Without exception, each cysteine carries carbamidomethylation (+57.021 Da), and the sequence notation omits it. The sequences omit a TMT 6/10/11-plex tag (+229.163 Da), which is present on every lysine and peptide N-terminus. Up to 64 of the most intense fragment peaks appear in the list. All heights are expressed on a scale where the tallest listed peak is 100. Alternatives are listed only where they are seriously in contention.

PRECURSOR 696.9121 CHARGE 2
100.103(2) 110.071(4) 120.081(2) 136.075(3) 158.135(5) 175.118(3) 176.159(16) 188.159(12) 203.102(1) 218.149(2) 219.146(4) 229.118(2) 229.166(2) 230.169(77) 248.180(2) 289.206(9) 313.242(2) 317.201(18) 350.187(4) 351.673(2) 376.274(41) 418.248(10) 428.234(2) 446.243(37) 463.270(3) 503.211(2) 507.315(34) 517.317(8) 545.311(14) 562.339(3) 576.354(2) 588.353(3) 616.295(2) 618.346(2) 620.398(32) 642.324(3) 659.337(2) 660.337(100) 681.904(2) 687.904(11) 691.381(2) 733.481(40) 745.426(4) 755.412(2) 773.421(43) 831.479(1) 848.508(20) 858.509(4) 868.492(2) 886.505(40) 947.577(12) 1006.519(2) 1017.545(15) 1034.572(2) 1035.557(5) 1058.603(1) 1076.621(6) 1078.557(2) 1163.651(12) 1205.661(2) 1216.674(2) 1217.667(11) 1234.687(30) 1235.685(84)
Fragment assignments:
229.118,int EV
230.169,cleaved tag
289.206,a1
317.201,b1
376.274,y1
418.248,a2
428.234,b2-H2O
446.243,b2
507.315,y2
517.317,a3
545.311,b3
620.398,y3
642.324,b4-H2O
660.337,b4
687.904,prec-H2O^2
733.481,y4
745.426,a5
755.412,b5-H2O
773.421,b5
831.479,y5-NH3
848.508,y5
858.509,a6
868.492,b6-H2O
886.505,b6
947.577,y6
1017.545,b7
1058.603,y7-H2O
1076.621,y7
Putative peptide: SEVDILMK [99%]
Mods: only the fixed ones
Chemical formula: C56[13C]8H111N11[15N]2O18S
Intensity explained: 71%
Cleavages seen: 7 of 7
Source protein: Actin-related protein 2/3 complex subunit 5 (NEMVEDRAFT_v1g182709, A7RWB9)
Taxon: Nematostella vectensis
Observed mass: 1391.810 Da
Residues whose order the peaks leave open: none

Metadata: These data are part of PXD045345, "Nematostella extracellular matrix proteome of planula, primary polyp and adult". Sampled organism(s): Nematostella vectensis. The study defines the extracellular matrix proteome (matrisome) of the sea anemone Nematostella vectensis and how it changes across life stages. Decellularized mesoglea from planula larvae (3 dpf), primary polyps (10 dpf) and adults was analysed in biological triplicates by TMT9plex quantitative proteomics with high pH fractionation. The sample: material: decellularized mesoglea (extracellular matrix). Proteins were subjected to digestion with trypsin. Acquired on Q Exactive.